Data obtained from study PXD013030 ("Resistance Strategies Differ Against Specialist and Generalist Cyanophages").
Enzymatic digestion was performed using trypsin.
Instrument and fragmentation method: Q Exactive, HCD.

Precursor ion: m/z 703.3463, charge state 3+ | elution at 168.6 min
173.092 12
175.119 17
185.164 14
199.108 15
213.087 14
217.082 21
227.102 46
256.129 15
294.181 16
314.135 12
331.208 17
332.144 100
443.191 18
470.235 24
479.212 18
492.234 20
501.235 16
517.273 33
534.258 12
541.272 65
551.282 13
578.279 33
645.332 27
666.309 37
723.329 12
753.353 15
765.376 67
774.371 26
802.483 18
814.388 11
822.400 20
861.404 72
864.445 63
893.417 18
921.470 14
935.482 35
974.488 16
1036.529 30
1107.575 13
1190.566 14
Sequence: [Carbamidomethyl]-VGQQAPDFTATAVVDQEFK - 0.70 / another sequence or form - 0.30
Observed mass: 2107.017 Da
Identified fragments:
173.092 12 ?
175.119 17 ?
185.164 14 ?
199.108 15 ?
213.087 14 ?
217.082 21 ?
227.102 46 ?
256.129 15 ?
294.181 16 y2
314.135 12 ?
331.208 17 ?
332.144 100 ?
443.191 18 ?
470.235 24 b4
479.212 18 ?
492.234 20 ?
501.235 16 ?
517.273 33 ?
534.258 12 y4-NH3
541.272 65 b5
551.282 13 y4
578.279 33 ?
645.332 27 ?
666.309 37 y5
723.329 12 ?
753.353 15 b7
765.376 67 y6
774.371 26 ?
802.483 18 ?
814.388 11 ?
822.400 20 ?
861.404 72 ?
864.445 63 y7
893.417 18 ?
921.470 14 ?
935.482 35 y8
974.488 16 ?
1036.529 30 y9
1107.575 13 y10
1190.566 14 ?